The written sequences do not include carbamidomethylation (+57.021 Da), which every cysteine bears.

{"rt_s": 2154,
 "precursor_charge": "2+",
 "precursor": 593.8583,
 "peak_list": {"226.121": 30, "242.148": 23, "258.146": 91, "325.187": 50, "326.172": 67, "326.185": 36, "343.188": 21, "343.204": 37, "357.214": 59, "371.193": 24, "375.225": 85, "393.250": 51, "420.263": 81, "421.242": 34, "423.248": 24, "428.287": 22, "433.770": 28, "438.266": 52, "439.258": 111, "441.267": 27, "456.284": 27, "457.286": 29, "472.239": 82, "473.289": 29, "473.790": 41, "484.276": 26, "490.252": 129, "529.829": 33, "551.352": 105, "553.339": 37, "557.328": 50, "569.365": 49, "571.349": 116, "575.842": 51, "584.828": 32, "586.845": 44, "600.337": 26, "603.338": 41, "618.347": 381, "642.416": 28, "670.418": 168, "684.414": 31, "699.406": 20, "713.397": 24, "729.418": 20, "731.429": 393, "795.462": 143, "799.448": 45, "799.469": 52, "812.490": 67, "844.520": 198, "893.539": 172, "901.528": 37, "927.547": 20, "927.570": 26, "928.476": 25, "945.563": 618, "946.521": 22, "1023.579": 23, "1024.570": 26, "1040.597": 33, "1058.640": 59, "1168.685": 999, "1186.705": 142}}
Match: IQTLLTQIEK, 0.65; else QITLLTQIEK, 0.30
Annotation, taking the likeliest candidate: 242.148 is b2, 258.146 is y2-H2O, 325.187 is b3-H2O, 326.172 is b3-NH3, 343.204 is b3, 357.214 is y6-H2O++, 371.193 is internal-QIE, 428.287 is a4, 438.266 is b4-H2O, 439.258 is b4-NH3, 456.284 is b4, 472.239 is internal-TQIE, 473.289 is y8++, 551.352 is b5-H2O, 569.365 is b5, 600.337 is y5-H2O, 618.347 is y5, 642.416 is a6, 670.418 is b6, 731.429 is y6, 844.520 is y7, 893.539 is b8-H2O, 927.547 is y8-H2O, 945.563 is y8, 1023.579 is b9-NH3, 1040.597 is b9, 1186.705 is precursor

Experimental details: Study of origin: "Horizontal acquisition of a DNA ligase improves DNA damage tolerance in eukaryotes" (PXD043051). The sample was prepared from Adineta vaga. The sample: material: whole animal soluble protein extract. Protease: trypsin. What were the spectra measured on? timsTOF Pro.